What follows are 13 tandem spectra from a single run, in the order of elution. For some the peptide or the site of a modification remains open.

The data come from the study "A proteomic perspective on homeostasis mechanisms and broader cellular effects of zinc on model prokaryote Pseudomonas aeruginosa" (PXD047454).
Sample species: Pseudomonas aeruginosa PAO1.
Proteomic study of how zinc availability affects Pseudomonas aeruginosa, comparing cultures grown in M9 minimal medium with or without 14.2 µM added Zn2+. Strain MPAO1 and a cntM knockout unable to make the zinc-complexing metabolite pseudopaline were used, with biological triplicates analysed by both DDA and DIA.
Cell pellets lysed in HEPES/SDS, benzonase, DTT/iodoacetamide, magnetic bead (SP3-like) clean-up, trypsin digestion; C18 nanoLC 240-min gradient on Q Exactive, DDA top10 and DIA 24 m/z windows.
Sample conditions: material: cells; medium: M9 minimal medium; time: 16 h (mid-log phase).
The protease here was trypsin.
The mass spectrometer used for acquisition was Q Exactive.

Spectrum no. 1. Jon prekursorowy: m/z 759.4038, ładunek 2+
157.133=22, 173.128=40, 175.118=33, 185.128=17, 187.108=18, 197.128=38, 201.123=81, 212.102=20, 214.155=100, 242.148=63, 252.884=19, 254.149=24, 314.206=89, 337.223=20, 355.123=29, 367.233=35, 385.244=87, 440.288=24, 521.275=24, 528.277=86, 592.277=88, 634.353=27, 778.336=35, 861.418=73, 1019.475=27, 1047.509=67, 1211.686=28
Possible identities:
1) SILAIAGLGEPGM(ox)SGK at M+1 (probable)
Peak identities:
157.133=22 int LA-CO, 173.128=40 a2, 175.118=33 n/a, 185.128=17 int LA, 187.108=18 y2-NH3, 197.128=38 n/a, 201.123=81 b2, 212.102=20 n/a, 214.155=100 n/a, 242.148=63 int IAG, 252.884=19 n/a, 254.149=24 n/a, 314.206=89 b3, 337.223=20 n/a, 355.123=29 n/a, 367.233=35 b4-H2O, 385.244=87 b4, 440.288=24 n/a, 521.275=24 n/a, 528.277=86 y6-CH4SO, 592.277=88 y6, 634.353=27 n/a, 778.336=35 y8, 861.418=73 n/a, 1019.475=27 y11, 1047.509=67 n/a, 1211.686=28 n/a

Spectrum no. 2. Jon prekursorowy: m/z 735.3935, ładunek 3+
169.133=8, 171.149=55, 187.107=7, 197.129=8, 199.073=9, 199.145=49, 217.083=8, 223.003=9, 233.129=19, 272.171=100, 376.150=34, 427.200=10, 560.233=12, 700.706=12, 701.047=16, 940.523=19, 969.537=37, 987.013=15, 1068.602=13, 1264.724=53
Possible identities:
1) VVYPYDTTPVVSASIHEVVK at M+1 (uncertain)
Peak identities:
169.133=8 int PV-CO, 171.149=55 a2, 187.107=7 int VS, 197.129=8 int PV, 199.073=9 int DT-H2O, 199.145=49 b2, 217.083=8 int DT, 223.003=9 n/a, 233.129=19 n/a, 272.171=100 n/a, 376.150=34 int PYD, 427.200=10 n/a, 560.233=12 n/a, 700.706=12 n/a, 701.047=16 n/a, 940.523=19 n/a, 969.537=37 y9, 987.013=15 n/a, 1068.602=13 y10, 1264.724=53 y12

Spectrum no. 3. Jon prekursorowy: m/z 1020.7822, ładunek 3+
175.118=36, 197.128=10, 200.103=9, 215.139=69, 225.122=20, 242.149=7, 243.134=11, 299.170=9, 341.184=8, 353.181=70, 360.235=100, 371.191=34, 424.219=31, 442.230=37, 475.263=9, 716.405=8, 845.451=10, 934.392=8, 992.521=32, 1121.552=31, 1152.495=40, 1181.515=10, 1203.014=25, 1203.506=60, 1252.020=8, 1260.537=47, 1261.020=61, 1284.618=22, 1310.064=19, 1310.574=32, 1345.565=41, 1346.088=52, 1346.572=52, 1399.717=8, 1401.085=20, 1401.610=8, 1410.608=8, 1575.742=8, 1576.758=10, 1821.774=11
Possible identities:
1) EIQAVDTPSYDEDSGFYEFEQLDGKR and a sodium ion in place of a proton (+21.982 Da), position not fixed by the fragments (probable)
Peak identities:
175.118=36 y1, 197.128=10 n/a, 200.103=9 int QA, 215.139=69 a2, 225.122=20 b2-H2O, 242.149=7 int IQ, 243.134=11 b2, 299.170=9 int QAV, 341.184=8 n/a, 353.181=70 b3-H2O, 360.235=100 y3, 371.191=34 b3, 424.219=31 b4-H2O, 442.230=37 b4, 475.263=9 y4, 716.405=8 y6, 845.451=10 y7, 934.392=8 n/a, 992.521=32 y8, 1121.552=31 y9, 1152.495=40 y19^2+, 1181.515=10 n/a, 1203.014=25 y20^2+, 1203.506=60 y20^2+ isotope, 1252.020=8 y21-NH3^2+, 1260.537=47 y21^2+, 1261.020=61 n/a, 1284.618=22 y10, 1310.064=19 y22^2+, 1310.574=32 y22^2+ isotope, 1345.565=41 y23^2+, 1346.088=52 n/a, 1346.572=52 n/a, 1399.717=8 n/a, 1401.085=20 y24-NH3^2+, 1401.610=8 n/a, 1410.608=8 n/a, 1575.742=8 y13, 1576.758=10 y13 isotope, 1821.774=11 n/a

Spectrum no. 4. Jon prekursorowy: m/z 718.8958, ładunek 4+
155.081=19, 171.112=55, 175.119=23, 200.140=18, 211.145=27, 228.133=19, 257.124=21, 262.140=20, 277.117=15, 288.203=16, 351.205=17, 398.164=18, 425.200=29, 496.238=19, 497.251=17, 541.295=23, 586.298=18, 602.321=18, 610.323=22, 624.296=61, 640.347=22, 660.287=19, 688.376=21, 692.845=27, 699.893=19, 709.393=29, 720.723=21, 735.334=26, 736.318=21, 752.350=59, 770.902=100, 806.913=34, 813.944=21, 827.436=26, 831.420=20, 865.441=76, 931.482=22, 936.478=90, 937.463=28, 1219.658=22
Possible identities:
1) VAPGNELVIAHGNGPQVGLLALQGAAYDK (probable)
Peak identities:
155.081=19 int PG, 171.112=55 b2, 175.119=23 n/a, 200.140=18 int QV-CO, 211.145=27 n/a, 228.133=19 int QV, 257.124=21 int QGA, 262.140=20 y2, 277.117=15 n/a, 288.203=16 n/a, 351.205=17 n/a, 398.164=18 int PGNE, 425.200=29 y3, 496.238=19 y4, 497.251=17 n/a, 541.295=23 n/a, 586.298=18 n/a, 602.321=18 n/a, 610.323=22 n/a, 624.296=61 y6, 640.347=22 n/a, 660.287=19 n/a, 688.376=21 n/a, 692.845=27 n/a, 699.893=19 n/a, 709.393=29 n/a, 720.723=21 n/a, 735.334=26 y7-NH3, 736.318=21 n/a, 752.350=59 y7, 770.902=100 n/a, 806.913=34 n/a, 813.944=21 n/a, 827.436=26 b17^2+, 831.420=20 n/a, 865.441=76 y8, 931.482=22 n/a, 936.478=90 y9, 937.463=28 n/a, 1219.658=22 y12

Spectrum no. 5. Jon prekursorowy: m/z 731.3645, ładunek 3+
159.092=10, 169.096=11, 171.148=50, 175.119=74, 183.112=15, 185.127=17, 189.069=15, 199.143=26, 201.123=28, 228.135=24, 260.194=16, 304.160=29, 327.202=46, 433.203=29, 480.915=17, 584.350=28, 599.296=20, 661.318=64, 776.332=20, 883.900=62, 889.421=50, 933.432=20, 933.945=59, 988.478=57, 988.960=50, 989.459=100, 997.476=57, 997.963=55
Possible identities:
1) VVQVGDEVEVQVLDIDEER and a sodium ion in place of a proton (+21.982 Da), position not fixed by the fragments (probable)
Peak identities:
159.092=10 n/a, 169.096=11 n/a, 171.148=50 a2, 175.119=74 y1, 183.112=15 n/a, 185.127=17 n/a, 189.069=15 n/a, 199.143=26 b2, 201.123=28 n/a, 228.135=24 int VQ, 260.194=16 n/a, 304.160=29 y2, 327.202=46 b3, 433.203=29 y3, 480.915=17 n/a, 584.350=28 n/a, 599.296=20 n/a, 661.318=64 y5, 776.332=20 y6, 883.900=62 y15^2+, 889.421=50 y7, 933.432=20 y16^2+, 933.945=59 n/a, 988.478=57 y8, 988.960=50 y17-NH3^2+, 989.459=100 y17-NH3^2+ isotope, 997.476=57 y17^2+, 997.963=55 n/a

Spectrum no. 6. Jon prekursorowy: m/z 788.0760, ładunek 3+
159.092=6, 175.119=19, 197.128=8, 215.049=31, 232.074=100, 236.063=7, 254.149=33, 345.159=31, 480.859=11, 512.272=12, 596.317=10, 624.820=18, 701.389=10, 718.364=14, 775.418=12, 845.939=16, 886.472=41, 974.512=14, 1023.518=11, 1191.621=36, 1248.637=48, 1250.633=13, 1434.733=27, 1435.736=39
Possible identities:
1) AC(cam)IASGIAALWGPAHGGANEAVLR (probable)
Peak identities:
159.092=6 imm(W), 175.119=19 y1, 197.128=8 n/a, 215.049=31 n/a, 232.074=100 b2, 236.063=7 n/a, 254.149=33 n/a, 345.159=31 b3, 480.859=11 n/a, 512.272=12 y10^2+, 596.317=10 y12^2+, 624.820=18 y13^2+, 701.389=10 y6, 718.364=14 n/a, 775.418=12 n/a, 845.939=16 n/a, 886.472=41 y9, 974.512=14 n/a, 1023.518=11 y10, 1191.621=36 y12, 1248.637=48 y13, 1250.633=13 b13-H2O, 1434.733=27 y14, 1435.736=39 y14 isotope

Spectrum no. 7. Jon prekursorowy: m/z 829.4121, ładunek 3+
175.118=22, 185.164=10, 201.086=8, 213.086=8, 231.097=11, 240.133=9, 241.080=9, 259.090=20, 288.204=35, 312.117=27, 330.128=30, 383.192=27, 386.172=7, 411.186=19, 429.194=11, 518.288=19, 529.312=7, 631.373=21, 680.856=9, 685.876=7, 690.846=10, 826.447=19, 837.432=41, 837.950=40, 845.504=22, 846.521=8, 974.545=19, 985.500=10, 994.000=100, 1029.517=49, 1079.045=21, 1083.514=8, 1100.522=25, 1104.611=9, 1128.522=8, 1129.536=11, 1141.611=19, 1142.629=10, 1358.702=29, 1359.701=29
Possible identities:
1) EEAVAPSEPPVPSAEETLLTEIR and a sodium ion in place of a proton (+21.982 Da), position not fixed by the fragments (probable)
Peak identities:
175.118=22 y1, 185.164=10 n/a, 201.086=8 int EA, 213.086=8 n/a, 231.097=11 a2, 240.133=9 n/a, 241.080=9 b2-H2O, 259.090=20 b2, 288.204=35 y2, 312.117=27 b3-H2O, 330.128=30 b3, 383.192=27 n/a, 386.172=7 n/a, 411.186=19 b4-H2O, 429.194=11 b4, 518.288=19 y4, 529.312=7 n/a, 631.373=21 y5, 680.856=9 n/a, 685.876=7 n/a, 690.846=10 n/a, 826.447=19 y15^2+, 837.432=41 n/a, 837.950=40 n/a, 845.504=22 y7, 846.521=8 n/a, 974.545=19 y8, 985.500=10 y18-NH3^2+, 994.000=100 y18^2+, 1029.517=49 y19^2+, 1079.045=21 y20^2+, 1083.514=8 n/a, 1100.522=25 a11, 1104.611=9 n/a, 1128.522=8 b11, 1129.536=11 n/a, 1141.611=19 n/a, 1142.629=10 n/a, 1358.702=29 y12, 1359.701=29 y12 isotope

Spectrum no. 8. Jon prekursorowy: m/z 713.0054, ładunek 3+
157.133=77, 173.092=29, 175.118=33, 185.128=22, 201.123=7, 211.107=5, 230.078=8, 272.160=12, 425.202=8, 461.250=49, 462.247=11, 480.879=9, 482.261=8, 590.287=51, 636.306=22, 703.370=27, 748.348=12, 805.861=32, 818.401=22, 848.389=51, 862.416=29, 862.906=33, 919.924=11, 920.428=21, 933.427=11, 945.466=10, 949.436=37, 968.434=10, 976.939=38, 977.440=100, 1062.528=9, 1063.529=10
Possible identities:
1) ALNDLDIQEGLDDLEGSAAR, carrying a sodium ion in place of a proton (+21.982 Da) at an undetermined site (probable)
Peak identities:
157.133=77 a2, 173.092=29 n/a, 175.118=33 y1, 185.128=22 b2, 201.123=7 n/a, 211.107=5 n/a, 230.078=8 int ND, 272.160=12 n/a, 425.202=8 n/a, 461.250=49 y5, 462.247=11 n/a, 480.879=9 n/a, 482.261=8 n/a, 590.287=51 y6, 636.306=22 n/a, 703.370=27 y7, 748.348=12 y14^2+, 805.861=32 y15^2+, 818.401=22 y8, 848.389=51 n/a, 862.416=29 y16^2+, 862.906=33 n/a, 919.924=11 y17^2+, 920.428=21 y17^2+ isotope, 933.427=11 y9, 945.466=10 n/a, 949.436=37 n/a, 968.434=10 y18-NH3^2+, 976.939=38 y18^2+, 977.440=100 n/a, 1062.528=9 n/a, 1063.529=10 n/a

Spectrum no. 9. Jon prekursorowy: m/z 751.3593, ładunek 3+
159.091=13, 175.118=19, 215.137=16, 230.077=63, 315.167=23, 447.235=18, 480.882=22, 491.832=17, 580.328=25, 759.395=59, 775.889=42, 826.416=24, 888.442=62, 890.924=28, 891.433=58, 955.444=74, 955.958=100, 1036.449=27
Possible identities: no peptide assigned

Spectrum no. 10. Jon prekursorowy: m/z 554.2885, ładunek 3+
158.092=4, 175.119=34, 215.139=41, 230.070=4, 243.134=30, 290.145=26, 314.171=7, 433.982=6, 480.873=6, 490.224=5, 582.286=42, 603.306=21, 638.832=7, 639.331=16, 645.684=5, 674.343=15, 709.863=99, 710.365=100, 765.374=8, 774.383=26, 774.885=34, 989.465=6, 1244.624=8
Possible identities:
1) IEAALPAALADLAEDR with a sodium ion in place of a proton (+21.982 Da); the site is not settled (probable)
Peak identities:
158.092=4 y1-NH3, 175.119=34 y1, 215.139=41 a2, 230.070=4 n/a, 243.134=30 b2, 290.145=26 y2, 314.171=7 b3, 433.982=6 n/a, 480.873=6 n/a, 490.224=5 y4, 582.286=42 y11^2+, 603.306=21 y5, 638.832=7 y12^2+, 639.331=16 n/a, 645.684=5 n/a, 674.343=15 y13^2+, 709.863=99 y14^2+, 710.365=100 y14^2+ isotope, 765.374=8 y15-H2O^2+, 774.383=26 y15^2+, 774.885=34 y15^2+ isotope, 989.465=6 n/a, 1244.624=8 n/a

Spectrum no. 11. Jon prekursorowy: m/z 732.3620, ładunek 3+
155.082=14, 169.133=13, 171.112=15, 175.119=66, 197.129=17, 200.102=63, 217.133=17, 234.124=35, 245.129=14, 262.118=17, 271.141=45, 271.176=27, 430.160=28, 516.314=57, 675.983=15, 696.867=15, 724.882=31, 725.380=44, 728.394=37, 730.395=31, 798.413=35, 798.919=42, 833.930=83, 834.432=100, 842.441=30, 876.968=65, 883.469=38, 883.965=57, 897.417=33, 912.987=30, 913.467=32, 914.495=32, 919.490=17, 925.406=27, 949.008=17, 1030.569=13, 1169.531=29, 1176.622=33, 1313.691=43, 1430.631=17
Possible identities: no confident match

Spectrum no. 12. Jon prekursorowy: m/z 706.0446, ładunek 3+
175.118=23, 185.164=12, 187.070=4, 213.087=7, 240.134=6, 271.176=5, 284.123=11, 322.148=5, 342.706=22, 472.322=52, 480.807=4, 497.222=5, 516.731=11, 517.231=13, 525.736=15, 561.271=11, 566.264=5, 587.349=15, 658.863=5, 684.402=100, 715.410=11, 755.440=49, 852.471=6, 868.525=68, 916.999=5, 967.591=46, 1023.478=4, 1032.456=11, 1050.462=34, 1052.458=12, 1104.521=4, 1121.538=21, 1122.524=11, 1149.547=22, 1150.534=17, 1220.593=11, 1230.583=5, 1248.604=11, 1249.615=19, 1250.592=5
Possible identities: no confident match

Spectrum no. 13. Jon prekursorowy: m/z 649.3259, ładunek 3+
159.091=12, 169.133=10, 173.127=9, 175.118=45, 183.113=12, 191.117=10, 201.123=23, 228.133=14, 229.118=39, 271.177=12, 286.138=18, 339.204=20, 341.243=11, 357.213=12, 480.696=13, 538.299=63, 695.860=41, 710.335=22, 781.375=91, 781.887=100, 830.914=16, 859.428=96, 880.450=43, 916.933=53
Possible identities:
1) LDGVGDVQLFGLGDYSLR with a sodium ion in place of a proton (+21.982 Da) (unlocalised) (uncertain)
Peak identities:
159.091=12 n/a, 169.133=10 n/a, 173.127=9 n/a, 175.118=45 y1, 183.113=12 n/a, 191.117=10 n/a, 201.123=23 a2, 228.133=14 int VQ, 229.118=39 b2, 271.177=12 y2-NH3, 286.138=18 b3, 339.204=20 n/a, 341.243=11 n/a, 357.213=12 n/a, 480.696=13 n/a, 538.299=63 y4, 695.860=41 n/a, 710.335=22 y6, 781.375=91 y14^2+, 781.887=100 n/a, 830.914=16 y15^2+, 859.428=96 y16^2+, 880.450=43 y8, 916.933=53 y17^2+